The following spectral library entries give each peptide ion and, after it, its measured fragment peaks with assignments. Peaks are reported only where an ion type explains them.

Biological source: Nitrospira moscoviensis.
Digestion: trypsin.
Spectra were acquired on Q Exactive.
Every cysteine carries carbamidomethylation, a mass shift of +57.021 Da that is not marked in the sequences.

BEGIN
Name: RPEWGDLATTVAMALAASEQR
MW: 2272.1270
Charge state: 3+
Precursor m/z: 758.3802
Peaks
157.132 16.6 [int(LA-CO)]
159.090 21.0 [W immonium]
175.118 41.5 [y1]
185.127 32.1 [int(LA)]
201.123 14.8 [int(TV)]
203.083 17.3 [int(AM)]
227.102 15.5 [int(PE)]
286.149 14.7 [y2-NH3]
303.176 46.4 [y2]
427.709 19.5 [b7 2+]
432.219 16.4 [y3]
463.228 30.2 [b8 2+]
513.753 16.9 [b9 2+]
519.251 56.2 [y4]
555.271 67.1 [b10-H2O 2+]
590.289 100.0 [y5]
604.805 43.5 [b11-H2O 2+]
640.329 14.2 [b12-H2O 2+]
649.328 34.6 [b12 2+]
661.327 85.2 [y6]
741.328 38.9 [b6]
774.406 89.2 [y7]
845.447 64.8 [y8]
854.411 34.0 [b7]
925.440 22.5 [b8]
976.489 41.5 [y9]
977.477 26.2 [b19-NH3 2+]
1008.491 21.9 [b9-H2O]
1047.525 62.9 [y10]
1109.535 41.2 [b10-H2O]
1297.648 14.0 [b12]
END
Conf.: confident